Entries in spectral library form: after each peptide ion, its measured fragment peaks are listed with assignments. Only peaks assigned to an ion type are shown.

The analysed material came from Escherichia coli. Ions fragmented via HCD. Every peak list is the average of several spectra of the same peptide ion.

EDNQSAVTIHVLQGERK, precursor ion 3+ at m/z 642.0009
147.113 26 y1
217.082 21 a2
227.067 39 b2-H2O
245.077 16 b2
258.146 23 int(SAV)
341.111 49 b3-H2O
358.135 24 int(DNQ)
483.779 53 y8++
489.280 21 y4
540.323 16 y9++
590.845 59 y10++
617.344 33 y5
640.380 53 y11++
675.897 76 y12++
719.417 100 y13++
730.427 66 y6
774.934 27 y14-NH3++
829.496 49 y7
966.551 60 y8
1180.683 17 y10
Estimated probability: 0.99